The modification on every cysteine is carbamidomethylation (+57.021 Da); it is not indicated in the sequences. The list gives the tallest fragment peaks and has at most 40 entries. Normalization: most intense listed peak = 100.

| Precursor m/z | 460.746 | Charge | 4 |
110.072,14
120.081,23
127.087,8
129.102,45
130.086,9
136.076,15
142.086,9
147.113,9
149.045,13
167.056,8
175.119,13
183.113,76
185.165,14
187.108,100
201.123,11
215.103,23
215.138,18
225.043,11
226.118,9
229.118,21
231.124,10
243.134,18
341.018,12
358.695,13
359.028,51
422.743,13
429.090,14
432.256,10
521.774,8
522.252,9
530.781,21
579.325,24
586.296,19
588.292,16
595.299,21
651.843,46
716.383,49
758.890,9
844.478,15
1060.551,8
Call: (pyro)-QVIDVLETDKHFREK
Confidence: 99%
Theoretical neutral mass: 1838.9527 Da
Explained intensity: 75%
Backbone bonds with an ion: 9 of 14
Taxon: Homo sapiens
Measured neutral mass: 1838.955 Da
Labelled peaks: 110.072 immonium H; 120.081 immonium F; 129.102 y(1)-H2O; 130.086 y(1)-NH3; 147.113 y(1); 183.113 a(2); 187.108 int. DV-CO; 201.123 int. ID-CO; 215.103 int. DV; 215.138 int. LE-CO; 229.118 int. ID; 243.134 int. LE; 358.695 y(5) 2+; 422.743 y(6) 2+; 432.256 y(3); 521.774 y(8)-H2O 2+; 530.781 y(8) 2+; 579.325 y(4); 586.296 y(9)-H2O 2+; 595.299 y(9) 2+; 651.843 y(10) 2+; 716.383 y(5); 758.890 y(12) 2+; 844.478 y(6); 1060.551 y(8)

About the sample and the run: The origin of the sample is Homo sapiens. Experimental condition: material: primary fibroblasts; treatment: interleukin 1-beta; extract: cytoplasmic fraction; method: Q Exactive, data-dependent, label-free. Enzyme: trypsin. Fragmentation was done with HCD.